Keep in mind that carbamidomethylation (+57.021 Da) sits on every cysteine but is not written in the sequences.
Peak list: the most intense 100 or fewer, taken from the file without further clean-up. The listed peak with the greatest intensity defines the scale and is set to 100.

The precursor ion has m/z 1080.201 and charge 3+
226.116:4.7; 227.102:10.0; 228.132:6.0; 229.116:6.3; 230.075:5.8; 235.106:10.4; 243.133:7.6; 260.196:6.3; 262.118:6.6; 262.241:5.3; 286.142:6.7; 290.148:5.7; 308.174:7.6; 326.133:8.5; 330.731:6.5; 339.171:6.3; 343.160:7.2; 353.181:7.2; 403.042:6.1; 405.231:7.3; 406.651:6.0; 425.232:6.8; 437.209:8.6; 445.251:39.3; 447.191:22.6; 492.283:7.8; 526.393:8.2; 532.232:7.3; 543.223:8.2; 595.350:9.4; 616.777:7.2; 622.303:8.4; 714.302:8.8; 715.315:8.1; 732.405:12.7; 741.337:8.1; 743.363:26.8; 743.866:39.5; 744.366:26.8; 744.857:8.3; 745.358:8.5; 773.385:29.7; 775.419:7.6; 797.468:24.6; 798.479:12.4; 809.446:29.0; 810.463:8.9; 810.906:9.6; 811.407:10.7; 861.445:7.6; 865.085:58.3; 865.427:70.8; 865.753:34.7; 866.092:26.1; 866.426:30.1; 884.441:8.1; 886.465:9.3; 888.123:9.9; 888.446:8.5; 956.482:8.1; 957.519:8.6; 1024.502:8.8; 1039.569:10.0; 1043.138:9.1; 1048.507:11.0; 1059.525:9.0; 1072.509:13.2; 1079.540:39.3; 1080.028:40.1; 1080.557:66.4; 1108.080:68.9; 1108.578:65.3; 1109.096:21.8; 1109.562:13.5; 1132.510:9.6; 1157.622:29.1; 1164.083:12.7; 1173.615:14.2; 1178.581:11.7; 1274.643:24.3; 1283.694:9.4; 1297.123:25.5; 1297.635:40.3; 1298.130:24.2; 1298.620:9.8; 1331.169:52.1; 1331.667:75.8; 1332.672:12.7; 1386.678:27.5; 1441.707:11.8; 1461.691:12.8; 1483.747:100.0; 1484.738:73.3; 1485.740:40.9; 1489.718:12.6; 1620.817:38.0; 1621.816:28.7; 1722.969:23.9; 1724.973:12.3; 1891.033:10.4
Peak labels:
228.132 → IGG internal
230.075 → GGD internal
235.106 → b2
343.160 → IDN internal
445.251 → y4
714.302 → b7-NH3
773.385 → y8
810.906 → y17²⁺
811.407 → y17²⁺ M+1
886.465 → y9
957.519 → y10
1039.569 → y11-NH3
1108.080 → y23²⁺
1108.578 → y23²⁺ M+1
1132.510 → b22-NH3²⁺
1157.622 → y12
1164.083 → y24-NH3²⁺
1331.169 → y27²⁺
1331.667 → y27²⁺ M+1
1386.678 → y15
1483.747 → y16
1484.738 → y16 M+1
1485.740 → y16 M+2
1620.817 → y17
1621.816 → y17 M+1
Leading candidate: FSIDNPGYEPEVVAVHPGGDTVAIGGVDGNVR at M+1, 90%
PTMs: none | Theoretical neutral mass: 3236.5738 Da | Intensity explained: 40% | From protein: WD repeat-containing protein 1 (WDR1, O75083) | Protein positions: 439-470 | Protein's organism: Homo sapiens

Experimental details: The biological material was derived from Homo sapiens. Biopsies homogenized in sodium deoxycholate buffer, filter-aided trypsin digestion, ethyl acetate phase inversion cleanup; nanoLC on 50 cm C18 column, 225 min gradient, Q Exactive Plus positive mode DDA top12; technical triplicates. Experimental condition: material: colon mucosa biopsy; clinical group: rheumatoid arthritis, gastrointestinal healthy; method: label-free LC-MS/MS, Q Exactive Plus, positive DDA. Fragmentation technique: HCD.